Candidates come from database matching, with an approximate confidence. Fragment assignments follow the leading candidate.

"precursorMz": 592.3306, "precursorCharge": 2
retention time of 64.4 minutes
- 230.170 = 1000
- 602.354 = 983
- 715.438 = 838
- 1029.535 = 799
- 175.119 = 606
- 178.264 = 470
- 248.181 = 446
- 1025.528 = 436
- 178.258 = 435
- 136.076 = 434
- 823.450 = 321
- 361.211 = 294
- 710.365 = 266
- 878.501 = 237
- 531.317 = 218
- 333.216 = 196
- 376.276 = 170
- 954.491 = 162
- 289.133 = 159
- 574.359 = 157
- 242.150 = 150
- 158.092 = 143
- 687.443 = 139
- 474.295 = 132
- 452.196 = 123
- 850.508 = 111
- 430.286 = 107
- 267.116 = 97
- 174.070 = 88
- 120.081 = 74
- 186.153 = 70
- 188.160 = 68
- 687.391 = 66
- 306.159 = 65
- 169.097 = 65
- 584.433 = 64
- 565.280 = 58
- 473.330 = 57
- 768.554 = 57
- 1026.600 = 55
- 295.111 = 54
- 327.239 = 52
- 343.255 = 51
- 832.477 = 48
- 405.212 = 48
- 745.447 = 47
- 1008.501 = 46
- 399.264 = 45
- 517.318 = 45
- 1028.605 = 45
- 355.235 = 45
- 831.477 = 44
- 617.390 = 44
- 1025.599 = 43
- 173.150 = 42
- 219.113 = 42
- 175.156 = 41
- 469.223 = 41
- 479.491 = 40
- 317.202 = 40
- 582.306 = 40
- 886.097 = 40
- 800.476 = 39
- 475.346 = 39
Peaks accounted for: y1 +R (175.119), y2 +M (306.159), y3 +Y (469.223), y4 +L (582.306), y6 +GA (710.365), y7 +L (823.450), b1 +[TMT6plex]-M (361.211), b2 +L (474.295), b3 +G (531.317), b4 +A (602.354), b5 +L (715.438), b6 +Y (878.501), y1-NH3 (158.092), y2-NH3 (289.133), y3-NH3 (452.196), y4-NH3 (565.280), a1 (333.216), a4 (574.359), a5 (687.443), a6 (850.508), int(LGA) (242.150), int(YM-CO) (267.116), int(YM) (295.111), int(LGAL) (355.235), int(GALY) (405.212), Y immonium (136.076), intact tag (230.170)
Candidate sequences:
* [TMT6plex]-MLGALYMR (0.99)
Mods: a TMT 6/10/11-plex tag on the N-terminus; Theoretical neutral mass: 1182.6456 Da; Mass error: +0.9 ppm; Matched intensity: 61%; Backbone bonds with an ion: 7 of 7; Observed mass: 1182.647 Da; Stretches of unproven order: none

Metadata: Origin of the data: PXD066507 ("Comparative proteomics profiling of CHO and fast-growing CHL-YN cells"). This sample is of Cricetulus griseus origin. Conditions of this sample: tmt channels: CHO-K1-IgG cells, CHL-YN-IgG cells, lung tissue (triplicates); fraction: 23. The enzyme used for digestion was trypsin. Instrument used: Orbitrap Fusion Lumos. Fragmentation used: HCD.